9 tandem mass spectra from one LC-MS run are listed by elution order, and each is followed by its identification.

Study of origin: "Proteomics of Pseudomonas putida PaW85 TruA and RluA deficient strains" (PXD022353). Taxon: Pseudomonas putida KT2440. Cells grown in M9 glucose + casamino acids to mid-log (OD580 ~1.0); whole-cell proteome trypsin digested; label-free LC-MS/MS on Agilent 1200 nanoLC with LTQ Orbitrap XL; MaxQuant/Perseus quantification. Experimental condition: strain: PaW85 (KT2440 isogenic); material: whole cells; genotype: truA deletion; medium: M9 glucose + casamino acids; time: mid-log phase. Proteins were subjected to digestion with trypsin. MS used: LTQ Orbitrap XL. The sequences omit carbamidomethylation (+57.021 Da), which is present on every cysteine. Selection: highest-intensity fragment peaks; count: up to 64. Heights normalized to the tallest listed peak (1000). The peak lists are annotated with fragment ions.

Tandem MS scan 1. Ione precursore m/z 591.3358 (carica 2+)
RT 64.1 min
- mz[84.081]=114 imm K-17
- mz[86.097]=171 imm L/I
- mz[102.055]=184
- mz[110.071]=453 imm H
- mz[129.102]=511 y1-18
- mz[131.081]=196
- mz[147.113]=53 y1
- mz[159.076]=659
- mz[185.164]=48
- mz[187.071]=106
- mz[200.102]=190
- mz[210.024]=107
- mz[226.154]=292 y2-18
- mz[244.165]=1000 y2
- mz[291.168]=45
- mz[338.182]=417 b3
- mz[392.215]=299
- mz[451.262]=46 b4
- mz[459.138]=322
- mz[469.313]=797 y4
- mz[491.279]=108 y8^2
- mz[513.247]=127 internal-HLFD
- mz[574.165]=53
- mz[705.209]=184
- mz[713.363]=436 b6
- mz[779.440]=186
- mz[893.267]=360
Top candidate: ISHLFDPKPK
Confidence: 0.99
Modifications: none; Neutral mass: 1180.657 Da

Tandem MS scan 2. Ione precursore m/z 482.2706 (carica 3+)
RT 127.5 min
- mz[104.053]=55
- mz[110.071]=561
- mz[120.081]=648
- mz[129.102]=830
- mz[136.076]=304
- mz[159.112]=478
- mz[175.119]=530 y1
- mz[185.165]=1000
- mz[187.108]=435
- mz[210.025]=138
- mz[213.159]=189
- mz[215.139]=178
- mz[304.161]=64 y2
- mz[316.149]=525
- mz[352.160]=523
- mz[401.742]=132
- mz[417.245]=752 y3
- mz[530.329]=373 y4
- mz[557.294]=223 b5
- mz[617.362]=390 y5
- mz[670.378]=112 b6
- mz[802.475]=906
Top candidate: KLEEGLGTSLLER
Confidence: 0.99
Modifications: none; Neutral mass: 1443.790 Da

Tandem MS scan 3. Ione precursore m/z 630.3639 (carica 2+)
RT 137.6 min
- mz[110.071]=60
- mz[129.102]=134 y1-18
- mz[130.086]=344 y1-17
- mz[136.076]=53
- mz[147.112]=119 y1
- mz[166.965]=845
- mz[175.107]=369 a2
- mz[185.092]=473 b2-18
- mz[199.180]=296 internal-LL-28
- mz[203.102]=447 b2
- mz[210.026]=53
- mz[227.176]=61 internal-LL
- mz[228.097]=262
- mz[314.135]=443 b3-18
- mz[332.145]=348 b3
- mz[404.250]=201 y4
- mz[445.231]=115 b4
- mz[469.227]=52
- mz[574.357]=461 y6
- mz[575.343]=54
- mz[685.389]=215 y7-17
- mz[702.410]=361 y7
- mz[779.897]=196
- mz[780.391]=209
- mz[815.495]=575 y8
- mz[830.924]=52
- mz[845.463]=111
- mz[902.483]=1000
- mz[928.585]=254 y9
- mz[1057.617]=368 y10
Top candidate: TTELLQGIGTVK
Confidence: 0.99
Modifications: none; Neutral mass: 1258.713 Da

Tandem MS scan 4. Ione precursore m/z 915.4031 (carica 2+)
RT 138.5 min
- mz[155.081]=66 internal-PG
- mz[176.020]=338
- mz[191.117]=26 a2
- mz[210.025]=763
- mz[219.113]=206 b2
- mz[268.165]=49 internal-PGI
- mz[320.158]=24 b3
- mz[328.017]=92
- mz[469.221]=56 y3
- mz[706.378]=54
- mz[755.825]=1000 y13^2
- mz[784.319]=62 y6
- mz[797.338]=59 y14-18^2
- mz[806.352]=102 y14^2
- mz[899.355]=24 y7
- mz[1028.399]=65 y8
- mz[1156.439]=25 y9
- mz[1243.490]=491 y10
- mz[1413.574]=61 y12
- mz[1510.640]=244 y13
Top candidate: FATPGISQEDAEDMYR
Confidence: 0.99
Modifications: none; Neutral mass: 1828.792 Da

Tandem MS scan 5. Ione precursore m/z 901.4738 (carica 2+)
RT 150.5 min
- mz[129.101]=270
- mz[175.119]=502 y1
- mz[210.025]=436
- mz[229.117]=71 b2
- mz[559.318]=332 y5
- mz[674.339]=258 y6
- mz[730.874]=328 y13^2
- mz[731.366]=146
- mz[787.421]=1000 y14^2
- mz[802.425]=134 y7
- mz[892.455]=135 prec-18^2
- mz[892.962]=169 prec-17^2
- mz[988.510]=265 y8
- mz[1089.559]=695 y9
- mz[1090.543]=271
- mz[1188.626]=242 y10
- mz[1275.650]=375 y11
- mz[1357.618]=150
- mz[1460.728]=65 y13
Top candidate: LDIGQSVTWKDGIVDR
Confidence: 0.99
Modifications: none; Neutral mass: 1800.933 Da

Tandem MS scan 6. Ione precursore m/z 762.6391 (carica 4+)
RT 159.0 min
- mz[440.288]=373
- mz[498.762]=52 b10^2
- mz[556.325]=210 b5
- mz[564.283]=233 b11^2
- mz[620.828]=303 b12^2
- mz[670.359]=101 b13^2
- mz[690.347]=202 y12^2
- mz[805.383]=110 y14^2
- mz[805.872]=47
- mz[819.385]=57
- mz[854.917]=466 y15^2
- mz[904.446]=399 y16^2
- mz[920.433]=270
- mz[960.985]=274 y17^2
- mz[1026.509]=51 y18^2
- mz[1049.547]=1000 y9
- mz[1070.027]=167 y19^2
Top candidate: RGDKVPANASMLVVDDSDKPAMLEGIYR
Confidence: 0.90
Modifications: none; Neutral mass: 3046.527 Da

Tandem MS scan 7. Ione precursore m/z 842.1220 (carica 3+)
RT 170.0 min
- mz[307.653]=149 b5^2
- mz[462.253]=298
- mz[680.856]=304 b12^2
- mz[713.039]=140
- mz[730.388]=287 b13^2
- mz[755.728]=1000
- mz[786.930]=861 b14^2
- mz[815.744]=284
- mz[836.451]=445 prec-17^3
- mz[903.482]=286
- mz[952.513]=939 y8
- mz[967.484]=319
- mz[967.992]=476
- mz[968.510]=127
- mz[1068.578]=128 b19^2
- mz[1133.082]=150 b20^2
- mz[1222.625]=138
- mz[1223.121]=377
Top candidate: ERRGDYLGATIQVIPHITDEIK
Confidence: 0.90
Modifications: none; Neutral mass: 2523.344 Da

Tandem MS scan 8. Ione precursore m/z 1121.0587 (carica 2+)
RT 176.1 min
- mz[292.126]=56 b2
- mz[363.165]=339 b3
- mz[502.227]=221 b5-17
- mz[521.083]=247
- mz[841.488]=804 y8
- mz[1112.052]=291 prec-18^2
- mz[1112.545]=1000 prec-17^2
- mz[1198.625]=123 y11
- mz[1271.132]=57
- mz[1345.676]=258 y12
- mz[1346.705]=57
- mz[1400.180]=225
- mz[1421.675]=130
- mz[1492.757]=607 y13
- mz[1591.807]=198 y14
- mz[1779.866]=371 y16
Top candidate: QYAVGMVFFNQDPVKAEAAR
Confidence: 0.90
Modifications: none; Neutral mass: 2240.103 Da

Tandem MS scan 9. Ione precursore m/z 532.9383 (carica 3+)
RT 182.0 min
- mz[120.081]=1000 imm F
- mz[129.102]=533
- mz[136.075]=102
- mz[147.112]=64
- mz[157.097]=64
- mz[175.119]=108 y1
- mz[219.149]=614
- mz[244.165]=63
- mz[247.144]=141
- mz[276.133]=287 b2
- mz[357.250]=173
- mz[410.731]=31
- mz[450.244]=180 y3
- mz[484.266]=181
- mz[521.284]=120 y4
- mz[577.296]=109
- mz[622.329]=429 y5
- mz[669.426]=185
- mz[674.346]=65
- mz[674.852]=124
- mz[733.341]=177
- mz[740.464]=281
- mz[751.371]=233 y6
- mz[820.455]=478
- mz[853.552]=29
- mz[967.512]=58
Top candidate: FQIESQIETAFQR
Confidence: 0.99
Modifications: none; Neutral mass: 1595.793 Da